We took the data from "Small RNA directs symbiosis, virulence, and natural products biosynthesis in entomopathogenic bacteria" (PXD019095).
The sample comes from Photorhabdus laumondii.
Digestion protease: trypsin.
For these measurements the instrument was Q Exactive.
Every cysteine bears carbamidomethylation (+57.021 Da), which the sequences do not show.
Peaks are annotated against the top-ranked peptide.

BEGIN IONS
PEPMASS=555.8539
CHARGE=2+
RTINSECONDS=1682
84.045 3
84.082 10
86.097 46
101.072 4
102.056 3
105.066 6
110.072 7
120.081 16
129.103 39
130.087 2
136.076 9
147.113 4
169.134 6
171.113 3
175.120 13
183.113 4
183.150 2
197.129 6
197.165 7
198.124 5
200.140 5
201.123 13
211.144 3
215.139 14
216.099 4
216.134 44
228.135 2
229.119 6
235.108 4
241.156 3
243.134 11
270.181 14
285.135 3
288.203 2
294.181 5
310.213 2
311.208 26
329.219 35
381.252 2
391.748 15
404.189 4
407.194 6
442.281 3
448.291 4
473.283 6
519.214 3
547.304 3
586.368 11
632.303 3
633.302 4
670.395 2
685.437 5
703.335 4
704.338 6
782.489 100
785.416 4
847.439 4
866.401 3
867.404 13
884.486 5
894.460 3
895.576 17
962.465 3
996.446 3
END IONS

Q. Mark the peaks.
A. 84.045 = Imm-Q-NH3, 84.082 = Imm-K-NH3, 86.097 = Imm-L/I, 101.072 = Imm-Q, 169.134 = int(PV-CO), 171.113 = int(AV), 175.120 = y1, 183.150 = int(LP-CO), 197.129 = int(PV), 198.124 = b2-H2O, 200.140 = int(VQ-CO), 211.144 = int(LP), 216.134 = b2, 228.135 = int(VQ), 310.213 = int(LPV), 311.208 = b3-H2O, 329.219 = b3, 381.252 = int(PVLA), 391.748 = y7++, 448.291 = y8++, 473.283 = y4, 586.368 = y5, 685.437 = y6, 782.489 = y7, 895.576 = y8

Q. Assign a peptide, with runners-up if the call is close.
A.
1. SKLPVLAVQR (prob. 0.99)

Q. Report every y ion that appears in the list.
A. y1, y4, y5, y6, y7 and y8.

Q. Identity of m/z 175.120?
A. The signal at m/z 175.120 corresponds to y1, namely the last residue (R), charge 1+.

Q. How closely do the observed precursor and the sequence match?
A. Calculated m/z: 555.8533; error: +1.1 ppm.